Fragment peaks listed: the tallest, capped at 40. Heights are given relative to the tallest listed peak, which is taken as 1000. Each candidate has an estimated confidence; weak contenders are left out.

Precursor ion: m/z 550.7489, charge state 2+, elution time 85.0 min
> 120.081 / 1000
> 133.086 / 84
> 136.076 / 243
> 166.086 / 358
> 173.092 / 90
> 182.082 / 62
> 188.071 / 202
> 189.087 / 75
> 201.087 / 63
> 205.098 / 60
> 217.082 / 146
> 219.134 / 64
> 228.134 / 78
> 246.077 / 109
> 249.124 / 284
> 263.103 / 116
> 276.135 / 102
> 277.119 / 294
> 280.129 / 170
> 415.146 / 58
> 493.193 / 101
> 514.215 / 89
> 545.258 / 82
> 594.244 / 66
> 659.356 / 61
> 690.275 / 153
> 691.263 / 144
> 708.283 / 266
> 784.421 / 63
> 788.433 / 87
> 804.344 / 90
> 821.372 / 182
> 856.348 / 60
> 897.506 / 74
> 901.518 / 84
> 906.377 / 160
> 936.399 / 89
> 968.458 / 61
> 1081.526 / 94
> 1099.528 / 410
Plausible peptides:
#1 FETDTNLNF (confidence 0.99)
PTMs: none
Chemical formula: C49H69N11O18
Calculated mass: 1099.4822 Da
Precursor mass error: +0.9 ppm
Share of listed intensity explained: 59%
Stretches of unproven order: F1-E2, T3-D4
Matched peaks: 166.09: y1, 280.13: y2, 277.12: b2, 493.19: b4, 594.24: b5, 708.28: b6, 821.37: b7, 263.10: y2-NH3, 936.40: y8-NH3, 690.28: b6-H2O, 691.26: b6-NH3, 804.34: b7-NH3, 249.12: a2, 189.09: internal TD-CO, 217.08: internal TD, 228.13: internal NL, 120.08: imm F

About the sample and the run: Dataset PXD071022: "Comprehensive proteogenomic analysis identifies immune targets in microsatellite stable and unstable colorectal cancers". Sample from Homo sapiens. Digestion protocol: none (no protease). Data were collected on Orbitrap Ascend.